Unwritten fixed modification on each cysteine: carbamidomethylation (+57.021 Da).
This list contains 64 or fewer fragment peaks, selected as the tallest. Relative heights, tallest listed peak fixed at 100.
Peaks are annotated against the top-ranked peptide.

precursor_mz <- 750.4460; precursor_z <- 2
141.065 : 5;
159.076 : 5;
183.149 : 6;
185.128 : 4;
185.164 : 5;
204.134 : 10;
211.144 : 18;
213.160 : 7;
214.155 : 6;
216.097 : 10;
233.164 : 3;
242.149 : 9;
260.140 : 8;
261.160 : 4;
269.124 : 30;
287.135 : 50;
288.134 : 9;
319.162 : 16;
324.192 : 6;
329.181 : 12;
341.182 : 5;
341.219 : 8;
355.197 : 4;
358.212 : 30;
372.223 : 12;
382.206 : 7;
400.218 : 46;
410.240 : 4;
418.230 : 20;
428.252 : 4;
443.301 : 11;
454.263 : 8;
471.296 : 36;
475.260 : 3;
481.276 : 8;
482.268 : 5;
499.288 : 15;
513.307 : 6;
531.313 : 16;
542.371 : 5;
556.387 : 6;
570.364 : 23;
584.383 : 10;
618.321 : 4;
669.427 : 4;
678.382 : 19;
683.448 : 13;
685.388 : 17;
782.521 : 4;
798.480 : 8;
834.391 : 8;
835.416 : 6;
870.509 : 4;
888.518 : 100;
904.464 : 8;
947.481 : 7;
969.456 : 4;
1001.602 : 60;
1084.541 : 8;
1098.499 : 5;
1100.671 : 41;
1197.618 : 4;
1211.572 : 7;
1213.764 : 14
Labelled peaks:
- 204.13: y2
- 319.16: y3
- 418.23: y4
- 531.31: y5
- 678.38: y6
- 888.52: y8
- 1001.60: y9
- 1100.67: y10
- 1213.76: y11
- 159.08: b2
- 287.14: b3
- 400.22: b4
- 499.29: b5
- 513.31: y5-18
- 870.51: y8-18
- 141.07: b2-18
- 269.12: b3-18
- 382.21: b4-18
- 481.28: b5-18
- 372.22: a4
- 471.30: a5
- 183.15: int. LP-28
- 185.16: int. LV-28
- 211.14: int. LP
- 213.16: int. LV
- 214.16: int. QL-28
- 216.10: int. SQ
- 233.16: int. LF-28
- 242.15: int. QL
- 261.16: int. LF
- 329.18: int. SQL
- 341.22: int. QLV
- 358.21: int. PLF
- 428.25: int. SQLV
- 570.36: int. PLFLV
- 685.39: int. PLFLVD
First choice: ASQLVLPLFLVDGK
Probability correct: 0.99
Lower-ranked matches: -
Modifications: none
Elemental formula: C71H118N16O19
Error: +1.0 ppm
Matched intensity: 80%
Protein match: Delta-aminolevulinic acid dehydratase (hemB, Q6MHU2)
Protein positions: 39-52
Taxon: Bdellovibrio bacteriovorus

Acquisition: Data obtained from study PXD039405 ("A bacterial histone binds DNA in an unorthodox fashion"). The sample: organism: Bdellovibrio bacteriovorus; material: cells; extract: whole cell extract; method: Q Exactive, HCD, 120 min gradient. Proteolytic enzyme: trypsin. The fragments were produced by HCD.